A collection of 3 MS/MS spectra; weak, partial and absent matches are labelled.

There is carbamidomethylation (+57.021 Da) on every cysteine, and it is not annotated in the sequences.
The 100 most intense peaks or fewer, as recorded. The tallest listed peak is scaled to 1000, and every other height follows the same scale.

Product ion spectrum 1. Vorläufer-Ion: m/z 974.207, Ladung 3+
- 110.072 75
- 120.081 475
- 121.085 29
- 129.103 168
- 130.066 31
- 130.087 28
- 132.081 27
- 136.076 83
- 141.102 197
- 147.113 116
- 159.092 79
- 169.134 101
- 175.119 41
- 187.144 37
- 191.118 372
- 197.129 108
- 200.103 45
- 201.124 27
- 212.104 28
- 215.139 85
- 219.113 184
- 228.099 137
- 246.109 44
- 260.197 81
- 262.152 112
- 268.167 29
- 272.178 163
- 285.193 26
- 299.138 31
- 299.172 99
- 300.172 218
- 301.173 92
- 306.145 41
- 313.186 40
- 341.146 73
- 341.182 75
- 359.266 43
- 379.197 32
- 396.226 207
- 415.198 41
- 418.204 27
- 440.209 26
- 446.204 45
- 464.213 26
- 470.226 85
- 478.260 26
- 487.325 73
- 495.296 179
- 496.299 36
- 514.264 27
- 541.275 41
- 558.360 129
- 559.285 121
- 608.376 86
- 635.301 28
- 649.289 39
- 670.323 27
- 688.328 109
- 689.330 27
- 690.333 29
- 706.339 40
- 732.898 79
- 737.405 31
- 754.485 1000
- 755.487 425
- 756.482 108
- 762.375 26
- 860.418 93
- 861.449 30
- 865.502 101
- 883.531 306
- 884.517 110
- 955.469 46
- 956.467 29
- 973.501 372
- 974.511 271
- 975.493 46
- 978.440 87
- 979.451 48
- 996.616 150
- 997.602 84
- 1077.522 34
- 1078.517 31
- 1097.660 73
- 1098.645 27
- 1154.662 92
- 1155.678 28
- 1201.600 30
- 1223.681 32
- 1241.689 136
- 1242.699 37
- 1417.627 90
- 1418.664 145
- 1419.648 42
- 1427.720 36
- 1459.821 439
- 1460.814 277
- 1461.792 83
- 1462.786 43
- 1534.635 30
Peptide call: unidentified
Precursor neutral mass: 2919.599 Da

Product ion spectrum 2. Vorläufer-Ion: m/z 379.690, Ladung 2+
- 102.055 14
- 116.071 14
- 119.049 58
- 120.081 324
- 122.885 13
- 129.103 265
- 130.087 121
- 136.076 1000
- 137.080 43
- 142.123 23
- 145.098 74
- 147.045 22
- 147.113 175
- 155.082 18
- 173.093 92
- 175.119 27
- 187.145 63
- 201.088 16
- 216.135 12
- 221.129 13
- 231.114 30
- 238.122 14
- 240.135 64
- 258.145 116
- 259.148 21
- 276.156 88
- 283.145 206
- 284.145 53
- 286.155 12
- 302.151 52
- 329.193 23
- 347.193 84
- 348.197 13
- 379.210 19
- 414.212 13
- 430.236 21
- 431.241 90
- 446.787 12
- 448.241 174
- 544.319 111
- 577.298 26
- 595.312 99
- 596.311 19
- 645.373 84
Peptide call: no confident match
Precursor neutral mass: 757.365 Da

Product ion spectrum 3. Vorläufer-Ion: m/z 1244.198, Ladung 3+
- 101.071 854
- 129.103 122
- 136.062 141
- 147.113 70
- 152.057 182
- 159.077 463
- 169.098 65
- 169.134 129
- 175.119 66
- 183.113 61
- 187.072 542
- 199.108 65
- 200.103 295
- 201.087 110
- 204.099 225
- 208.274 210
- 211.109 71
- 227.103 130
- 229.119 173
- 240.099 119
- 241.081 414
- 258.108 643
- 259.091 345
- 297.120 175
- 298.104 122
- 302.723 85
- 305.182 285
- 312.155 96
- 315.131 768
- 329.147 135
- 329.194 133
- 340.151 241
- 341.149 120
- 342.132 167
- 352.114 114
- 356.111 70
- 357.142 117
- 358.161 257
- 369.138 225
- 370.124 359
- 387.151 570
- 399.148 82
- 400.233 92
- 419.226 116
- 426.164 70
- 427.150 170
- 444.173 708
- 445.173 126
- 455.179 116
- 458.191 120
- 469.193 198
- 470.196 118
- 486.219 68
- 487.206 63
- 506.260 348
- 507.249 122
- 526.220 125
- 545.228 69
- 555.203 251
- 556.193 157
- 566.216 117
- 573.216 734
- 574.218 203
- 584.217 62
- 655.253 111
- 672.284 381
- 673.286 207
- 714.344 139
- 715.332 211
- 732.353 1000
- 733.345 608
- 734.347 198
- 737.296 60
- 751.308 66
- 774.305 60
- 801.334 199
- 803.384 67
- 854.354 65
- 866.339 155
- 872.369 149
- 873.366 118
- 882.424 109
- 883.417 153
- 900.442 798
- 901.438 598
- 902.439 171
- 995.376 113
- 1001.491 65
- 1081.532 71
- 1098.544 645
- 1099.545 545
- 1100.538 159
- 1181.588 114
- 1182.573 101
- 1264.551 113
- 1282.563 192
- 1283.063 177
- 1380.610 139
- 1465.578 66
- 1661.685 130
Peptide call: unassigned
Precursor neutral mass: 3729.572 Da

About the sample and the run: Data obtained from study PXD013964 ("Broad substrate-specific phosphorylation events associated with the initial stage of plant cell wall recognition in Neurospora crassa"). The sample is from Neurospora crassa. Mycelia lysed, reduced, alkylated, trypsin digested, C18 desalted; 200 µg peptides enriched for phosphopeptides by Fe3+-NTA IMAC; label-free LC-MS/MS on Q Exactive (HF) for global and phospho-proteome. The protease used was trypsin.